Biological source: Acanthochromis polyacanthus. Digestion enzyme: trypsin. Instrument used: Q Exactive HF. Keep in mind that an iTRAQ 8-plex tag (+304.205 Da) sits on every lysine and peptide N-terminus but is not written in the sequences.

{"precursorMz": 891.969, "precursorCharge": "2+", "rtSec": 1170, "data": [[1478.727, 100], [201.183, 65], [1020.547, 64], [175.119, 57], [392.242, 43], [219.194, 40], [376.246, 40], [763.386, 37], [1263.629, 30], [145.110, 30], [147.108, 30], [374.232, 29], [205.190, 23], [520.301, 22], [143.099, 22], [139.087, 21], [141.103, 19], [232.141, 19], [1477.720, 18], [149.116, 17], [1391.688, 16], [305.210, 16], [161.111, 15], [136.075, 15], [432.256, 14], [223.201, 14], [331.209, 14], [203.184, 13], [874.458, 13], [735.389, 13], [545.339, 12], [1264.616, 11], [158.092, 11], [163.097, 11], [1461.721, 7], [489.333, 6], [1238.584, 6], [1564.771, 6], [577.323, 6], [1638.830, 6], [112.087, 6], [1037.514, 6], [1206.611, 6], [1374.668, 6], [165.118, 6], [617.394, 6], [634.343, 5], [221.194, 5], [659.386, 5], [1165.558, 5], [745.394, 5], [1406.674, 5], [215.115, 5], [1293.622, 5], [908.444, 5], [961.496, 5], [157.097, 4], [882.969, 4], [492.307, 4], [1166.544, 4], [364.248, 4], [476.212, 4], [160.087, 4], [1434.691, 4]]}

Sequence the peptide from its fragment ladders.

The precursor at m/z 891.969 with charge 2+ has a neutral mass of 1781.923 Da.

For the y series, read from the C-terminus and start from water plus a proton (19.018):
y1 175.119: +156.101 = R
y2 232.141: +57.022 = G
y3 331.209: +99.068 = V
y4 432.256: +101.047 = T
y5 545.339: +113.083 = L/I
y6 659.386: +114.047 = N
y 1020.547: +361.161 = an unread stretch
y 1206.611: +186.064 = possibly W, or A + D, or E + G
y 1263.629: +57.018 = G
y 1391.688: +128.059 = Q
MH+ exceeds the last y ion by 391.24, corresponding to S with the terminal +304.21

Start at 1.007 (a proton) and follow the b series from the N-terminus:
b1 392.242: +391.235 = S with the terminal +304.21
b2 520.301: +128.059 = Q
b3 577.323: +57.022 = G
b4 634.343: +57.020 = G
b5 763.386: +129.043 = E
b7 961.496: +198.110 = possibly P + T
b9 1238.584: +277.088 = possibly N + Y

From b 961.496, y 659.386 and the neutral mass: 163.06 = Y

Result: SQGGE[gap 198.110]YNLTVGR, incomplete where a mass is shown. L stands for leucine or isoleucine, which have the same mass.

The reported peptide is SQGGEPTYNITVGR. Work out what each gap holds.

198.110 = PT (calculated 198.100)
The whole peptide comes to 1781.921 Da, against 1781.923 measured.

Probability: 0.99
Interpreted peaks:
y9+	1020.547
y1+	175.119
b1+	392.242
b5+	763.386
y12+	1263.629
b2+	520.301
y2+	232.141
y13+	1391.688
tag ion	305.210
imm. Y	136.075
y4+	432.256
y3+	331.209
a5+	735.389
y5+	545.339
y1-NH3+	158.092
b9+	1238.584
b3+	577.323
imm. R-NH3	112.087
y11+	1206.611
y13-NH3+	1374.668
b4+	634.343
y6+	659.386
y2-NH3+	215.115
b7+	961.496
parent-H2O++	882.969
a2+	492.307
a1+	364.248
int(PTYN)	476.212